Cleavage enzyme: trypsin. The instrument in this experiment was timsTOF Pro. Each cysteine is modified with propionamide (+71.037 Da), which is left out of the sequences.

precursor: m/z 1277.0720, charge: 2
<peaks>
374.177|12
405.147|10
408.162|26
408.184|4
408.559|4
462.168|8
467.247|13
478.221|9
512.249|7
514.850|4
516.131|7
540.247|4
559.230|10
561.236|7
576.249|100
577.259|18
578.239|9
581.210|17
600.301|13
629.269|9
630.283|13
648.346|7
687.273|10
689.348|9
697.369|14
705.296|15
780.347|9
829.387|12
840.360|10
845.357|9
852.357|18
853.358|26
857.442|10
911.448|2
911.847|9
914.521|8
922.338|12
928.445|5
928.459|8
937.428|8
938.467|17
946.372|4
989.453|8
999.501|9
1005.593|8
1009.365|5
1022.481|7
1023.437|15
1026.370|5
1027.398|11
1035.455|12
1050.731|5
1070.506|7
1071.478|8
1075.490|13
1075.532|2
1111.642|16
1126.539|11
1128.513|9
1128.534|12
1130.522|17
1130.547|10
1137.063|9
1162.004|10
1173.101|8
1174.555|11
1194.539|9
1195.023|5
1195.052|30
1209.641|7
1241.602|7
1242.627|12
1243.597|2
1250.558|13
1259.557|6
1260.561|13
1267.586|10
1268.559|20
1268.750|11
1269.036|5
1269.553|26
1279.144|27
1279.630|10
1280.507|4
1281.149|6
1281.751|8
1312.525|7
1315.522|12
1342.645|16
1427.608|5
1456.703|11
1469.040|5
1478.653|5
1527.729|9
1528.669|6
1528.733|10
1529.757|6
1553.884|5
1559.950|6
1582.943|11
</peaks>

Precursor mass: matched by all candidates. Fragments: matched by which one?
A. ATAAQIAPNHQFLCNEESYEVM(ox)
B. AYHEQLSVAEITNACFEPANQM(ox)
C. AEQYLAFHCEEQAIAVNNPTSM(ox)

(B)

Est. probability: 99%
Fragment assignments: 408.162 is y3; 576.249 is y5; 705.296 is y6; 852.357 is y7; 1312.525 is y11; 629.269 is b5; 829.387 is b7; 928.459 is b8; 999.501 is b9; 1128.534 is b10; 1241.602 is b11; 1342.645 is b12; 1456.703 is b13; 1527.729 is b14; 989.453 is b17++; 1130.522 is b20++; 1194.539 is b21++; 462.168 is y4-NH3; 512.249 is y5-CH4SO; 687.273 is y6-H2O; 1009.365 is y8-NH3; 1268.559 is p-NH3++; 1528.733 is b14 isotope